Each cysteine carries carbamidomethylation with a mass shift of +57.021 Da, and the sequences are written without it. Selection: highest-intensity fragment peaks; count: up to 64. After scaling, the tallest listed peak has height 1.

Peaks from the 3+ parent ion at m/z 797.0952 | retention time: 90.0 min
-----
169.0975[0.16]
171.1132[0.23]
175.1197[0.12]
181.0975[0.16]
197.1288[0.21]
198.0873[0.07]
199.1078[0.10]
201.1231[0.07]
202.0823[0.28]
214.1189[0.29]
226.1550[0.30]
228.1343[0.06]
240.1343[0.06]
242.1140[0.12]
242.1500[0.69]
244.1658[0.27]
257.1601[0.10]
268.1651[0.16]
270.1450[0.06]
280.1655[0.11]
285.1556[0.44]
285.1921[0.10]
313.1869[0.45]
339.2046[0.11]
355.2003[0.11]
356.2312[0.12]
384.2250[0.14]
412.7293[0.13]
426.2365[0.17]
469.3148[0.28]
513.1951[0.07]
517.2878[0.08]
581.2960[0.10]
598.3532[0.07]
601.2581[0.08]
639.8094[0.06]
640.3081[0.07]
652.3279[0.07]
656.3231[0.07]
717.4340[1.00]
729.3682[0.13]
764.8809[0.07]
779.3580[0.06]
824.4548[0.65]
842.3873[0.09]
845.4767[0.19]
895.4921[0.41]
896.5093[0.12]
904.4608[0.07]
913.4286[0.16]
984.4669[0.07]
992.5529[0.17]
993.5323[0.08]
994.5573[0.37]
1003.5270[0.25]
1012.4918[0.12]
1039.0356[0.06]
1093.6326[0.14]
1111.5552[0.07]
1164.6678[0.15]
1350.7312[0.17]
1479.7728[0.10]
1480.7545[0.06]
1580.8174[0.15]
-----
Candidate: AAVAAPTVQTEGEAVVAPEEPKPK
Confidence in the match: 0.99
Modified residues: none; Molecular formula: C105H173N27O36; Theoretical neutral mass: 2388.2537 Da; Share of listed intensity explained: 59%; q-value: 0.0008; Protein: Caveolin-1 (cav-1, Q94051); Position in protein: 18-41; Organism: Caenorhabditis elegans; Peptide ends: one end was not made by the enzyme
Peak annotations: int(AP) = 169.0975, int(AV) = 171.1132, int(PT-H2O) = 181.0975, int(PT) = 199.1078, int(TV) = 201.1231, y2-H2O = 226.1550, int(VQ) = 228.1343, int(AAP) = 240.1343, b3 = 242.1500, y2 = 244.1658, int(VAP) = 268.1651, int(APT) = 270.1450, a4 = 285.1921, b4 = 313.1869, int(VAAP) = 339.2046, y6-H2O 2+ = 355.2003, a5 = 356.2312, b5 = 384.2250, y7 2+ = 412.7293, int(PTVQ) = 426.2365, y4 = 469.3148, int(PEEPK) = 581.2960, y5 = 598.3532, int(PTVQTE) = 656.3231, y7 = 824.4548, y8 = 895.4921, y9 = 994.5573, y19 2+ = 1003.5270, y20 2+ = 1039.0356, y10 = 1093.6326, y11 = 1164.6678, y13 = 1350.7312, y14 = 1479.7728, y15 = 1580.8174

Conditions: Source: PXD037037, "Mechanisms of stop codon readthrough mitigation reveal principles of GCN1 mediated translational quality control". The study's record names Caenorhabditis elegans and Homo sapiens. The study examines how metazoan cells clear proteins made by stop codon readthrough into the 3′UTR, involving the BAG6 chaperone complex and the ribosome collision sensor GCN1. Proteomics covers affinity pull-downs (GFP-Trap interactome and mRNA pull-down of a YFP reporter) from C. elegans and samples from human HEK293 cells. The sample was digested using trypsin. Instrument: Q Exactive HF, HCD.